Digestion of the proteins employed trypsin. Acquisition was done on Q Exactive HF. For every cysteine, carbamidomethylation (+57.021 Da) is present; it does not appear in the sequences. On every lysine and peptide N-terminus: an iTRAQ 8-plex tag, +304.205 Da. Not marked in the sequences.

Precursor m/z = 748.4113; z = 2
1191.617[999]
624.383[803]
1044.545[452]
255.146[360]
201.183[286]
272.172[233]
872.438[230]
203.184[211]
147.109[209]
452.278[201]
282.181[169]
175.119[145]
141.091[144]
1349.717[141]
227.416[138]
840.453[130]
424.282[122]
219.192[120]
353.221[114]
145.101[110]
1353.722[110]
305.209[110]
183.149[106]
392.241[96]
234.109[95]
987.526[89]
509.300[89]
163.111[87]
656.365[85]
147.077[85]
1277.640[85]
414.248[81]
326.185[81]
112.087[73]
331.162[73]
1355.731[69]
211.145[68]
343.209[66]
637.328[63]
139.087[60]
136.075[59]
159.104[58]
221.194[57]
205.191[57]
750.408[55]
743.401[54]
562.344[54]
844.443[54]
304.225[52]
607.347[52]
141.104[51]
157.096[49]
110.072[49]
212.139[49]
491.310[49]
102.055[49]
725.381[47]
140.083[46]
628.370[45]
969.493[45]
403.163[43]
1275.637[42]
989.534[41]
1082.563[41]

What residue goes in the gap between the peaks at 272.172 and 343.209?
The residue mass of alanine (A) is 71.037, which matches the gap of 71.037.

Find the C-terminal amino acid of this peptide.
Arginine, written R.

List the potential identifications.
FGFSEPLAAPR [very high, 99%]

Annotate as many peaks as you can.
y1 at 175.119, y2 at 272.172, y3 at 343.209, y4 at 414.248, y6 at 624.383, y8 at 840.453, y9 at 987.526, y10 at 1044.545, b1 at 452.278, b2 at 509.300, b3 at 656.365, b4 at 743.401, b5 at 872.438, b6 at 969.493, b7 at 1082.563, y2-NH3 at 255.146, y3-NH3 at 326.185, y6-NH3 at 607.347, b4-H2O at 725.381, a1 at 424.282, a3 at 628.370, a5 at 844.443, int PL-CO at 183.149, int PL at 211.145, int PLA at 282.181, Imm-E at 102.055, Imm-R-NH3 at 112.087, tag ion at 305.209

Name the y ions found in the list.
y1, y2, y3, y4, y6, y8, y9 and y10.